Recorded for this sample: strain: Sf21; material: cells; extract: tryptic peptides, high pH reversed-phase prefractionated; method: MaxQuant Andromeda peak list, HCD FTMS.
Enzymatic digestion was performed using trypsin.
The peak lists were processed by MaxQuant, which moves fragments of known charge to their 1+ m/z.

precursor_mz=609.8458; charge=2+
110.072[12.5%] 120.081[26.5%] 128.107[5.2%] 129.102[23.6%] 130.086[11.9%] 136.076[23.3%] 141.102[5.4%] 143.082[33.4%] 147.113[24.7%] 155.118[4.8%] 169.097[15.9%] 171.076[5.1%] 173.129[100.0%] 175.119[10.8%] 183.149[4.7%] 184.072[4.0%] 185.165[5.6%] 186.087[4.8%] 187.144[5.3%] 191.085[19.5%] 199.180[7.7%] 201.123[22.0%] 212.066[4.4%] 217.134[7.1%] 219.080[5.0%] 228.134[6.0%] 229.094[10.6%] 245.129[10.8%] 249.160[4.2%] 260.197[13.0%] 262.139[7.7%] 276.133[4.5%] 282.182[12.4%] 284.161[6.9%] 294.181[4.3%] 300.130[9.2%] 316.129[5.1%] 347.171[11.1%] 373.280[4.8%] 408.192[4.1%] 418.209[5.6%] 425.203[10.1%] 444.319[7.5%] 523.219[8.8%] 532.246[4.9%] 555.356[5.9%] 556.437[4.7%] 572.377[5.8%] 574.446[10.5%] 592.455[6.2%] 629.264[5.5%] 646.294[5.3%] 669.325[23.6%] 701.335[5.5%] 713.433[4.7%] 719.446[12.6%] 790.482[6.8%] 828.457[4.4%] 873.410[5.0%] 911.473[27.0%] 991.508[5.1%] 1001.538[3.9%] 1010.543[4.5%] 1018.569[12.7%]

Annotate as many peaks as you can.
m/z 173.13: a2+
m/z 120.08: imm. F
m/z 147.11: y1+
m/z 129.10: y1-H2O+
m/z 201.12: b2+
m/z 260.20: y2+
m/z 1018.57: y9+
m/z 719.45: y6+
m/z 130.09: y1-NH3+
m/z 347.17: int. AFQ
m/z 300.13: int. NNA
m/z 444.32: y4+
m/z 790.48: y7+
m/z 572.38: y5+
m/z 418.21: int. AFQA
m/z 373.28: y3+
m/z 1001.54: y9-NH3+

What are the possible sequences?
TVNNAFQAILK
ID confidence: 99%

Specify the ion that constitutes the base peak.
It is a2+ at m/z 173.129: the first 2 residues (TV), charge 1+, minus CO.

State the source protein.
SFRICE_007636 (LOC118263421, A0A2H1V2F7, Spodoptera frugiperda), residues 47 to 57.